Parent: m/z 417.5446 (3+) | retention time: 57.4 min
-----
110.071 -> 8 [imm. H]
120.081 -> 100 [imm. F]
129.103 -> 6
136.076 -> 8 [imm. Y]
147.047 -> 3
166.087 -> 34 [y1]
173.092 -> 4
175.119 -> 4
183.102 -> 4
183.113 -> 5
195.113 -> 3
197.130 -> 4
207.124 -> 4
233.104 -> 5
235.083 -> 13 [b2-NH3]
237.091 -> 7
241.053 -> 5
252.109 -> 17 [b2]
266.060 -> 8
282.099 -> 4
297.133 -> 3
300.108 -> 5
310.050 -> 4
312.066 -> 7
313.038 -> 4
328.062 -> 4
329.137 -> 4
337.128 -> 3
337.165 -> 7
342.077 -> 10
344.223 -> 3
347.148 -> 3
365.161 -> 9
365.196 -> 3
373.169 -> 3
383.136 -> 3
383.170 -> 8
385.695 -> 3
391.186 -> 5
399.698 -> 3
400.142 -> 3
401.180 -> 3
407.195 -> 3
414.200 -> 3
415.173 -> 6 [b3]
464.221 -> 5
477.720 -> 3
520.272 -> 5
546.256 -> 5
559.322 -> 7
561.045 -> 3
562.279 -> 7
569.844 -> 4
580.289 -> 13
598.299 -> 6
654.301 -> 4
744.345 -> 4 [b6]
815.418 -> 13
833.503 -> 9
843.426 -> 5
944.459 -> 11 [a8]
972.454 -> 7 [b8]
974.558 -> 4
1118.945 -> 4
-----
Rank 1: NHYKSNVEIF
P(correct): 0.99
Molecular formula: C57H83N15O17; Calculated monoisotopic mass: 1249.6091 Da; Matched intensity: 43%; Cleavages seen: 5 of 9; Species: Homo sapiens; Precursor neutral mass: 1249.612 Da; Stretches of unproven order: N1-H2, K4-N6, V7-E8

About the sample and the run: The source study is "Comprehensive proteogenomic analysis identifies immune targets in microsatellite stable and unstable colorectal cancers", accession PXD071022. Material from Homo sapiens was analysed. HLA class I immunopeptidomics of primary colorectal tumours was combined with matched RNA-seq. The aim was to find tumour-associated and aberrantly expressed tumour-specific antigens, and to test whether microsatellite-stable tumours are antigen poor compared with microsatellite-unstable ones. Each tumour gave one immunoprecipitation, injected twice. Experimental condition: material: primary tumor tissue (colon); clinical group: colorectal adenocarcinoma; extract: HLA class I peptides (W6/32 immunoprecipitation). Was there a digestion step? No, the peptides were measured without protease treatment. The instrument used was Orbitrap Ascend.